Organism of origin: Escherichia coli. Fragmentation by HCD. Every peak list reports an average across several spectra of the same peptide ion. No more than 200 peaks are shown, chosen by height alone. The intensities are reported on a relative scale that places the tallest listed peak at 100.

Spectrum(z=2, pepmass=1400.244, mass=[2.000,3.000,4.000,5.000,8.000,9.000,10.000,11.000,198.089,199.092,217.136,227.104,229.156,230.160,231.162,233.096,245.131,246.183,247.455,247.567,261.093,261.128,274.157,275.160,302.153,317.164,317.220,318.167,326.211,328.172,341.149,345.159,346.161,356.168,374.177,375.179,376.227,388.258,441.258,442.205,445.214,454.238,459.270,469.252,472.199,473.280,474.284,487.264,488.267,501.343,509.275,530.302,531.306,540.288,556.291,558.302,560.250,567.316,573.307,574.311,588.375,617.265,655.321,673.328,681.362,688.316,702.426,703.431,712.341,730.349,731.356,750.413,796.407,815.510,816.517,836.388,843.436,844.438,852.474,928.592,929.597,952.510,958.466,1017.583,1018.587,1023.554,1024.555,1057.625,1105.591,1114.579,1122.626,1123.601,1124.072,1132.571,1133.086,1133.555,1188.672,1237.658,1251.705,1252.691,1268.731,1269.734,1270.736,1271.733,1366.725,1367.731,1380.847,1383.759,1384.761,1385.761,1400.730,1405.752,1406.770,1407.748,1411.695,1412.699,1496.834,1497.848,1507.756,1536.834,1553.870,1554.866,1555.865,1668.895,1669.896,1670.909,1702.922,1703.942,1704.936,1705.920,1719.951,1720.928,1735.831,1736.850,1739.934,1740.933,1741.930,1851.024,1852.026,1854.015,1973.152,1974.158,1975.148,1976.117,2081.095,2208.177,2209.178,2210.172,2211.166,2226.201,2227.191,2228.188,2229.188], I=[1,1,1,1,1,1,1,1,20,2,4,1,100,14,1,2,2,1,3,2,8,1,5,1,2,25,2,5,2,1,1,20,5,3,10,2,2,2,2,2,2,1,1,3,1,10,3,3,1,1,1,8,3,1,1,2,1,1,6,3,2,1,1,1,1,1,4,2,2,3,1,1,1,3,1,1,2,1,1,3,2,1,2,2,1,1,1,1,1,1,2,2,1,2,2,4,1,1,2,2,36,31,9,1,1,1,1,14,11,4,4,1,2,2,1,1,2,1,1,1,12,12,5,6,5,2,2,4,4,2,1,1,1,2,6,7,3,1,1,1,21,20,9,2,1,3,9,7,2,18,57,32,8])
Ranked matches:
1. EMLIADGIDPNELLN(+0.98)SLAAVKSGTKAK	0.45
2. EMLIADGIDPN(+0.98)ELLNSLAAVKSGTKAK	0.45
The doubt is over which residue is modified.
From protein: DNA-binding protein H-NS (hns, P0ACF8)
Marked peaks under the best match: 233.10 a2, 261.09 b2, 356.17 b3-H2O, 374.18 b3, 375.18 b3 iso1, 459.27 a4, 469.25 b4-H2O, 487.26 b4, 488.27 b4 iso1, 530.30 a5, 531.31 a5 iso1, 540.29 b5-H2O, 558.30 b5, 655.32 b6-H2O, 673.33 b6, 702.43 y7-NH3, 703.43 y7-NH3 iso1, 712.34 b7-H2O, 730.35 b7, 731.36 b7 iso1, 843.44 b8, 844.44 b8 iso1, 958.47 b9, 1411.70 b13, 1412.70 b13 iso1, 1507.76 b14-NH3, 2209.18 b21, 2210.17 b21 iso1, 2211.17 b21 iso2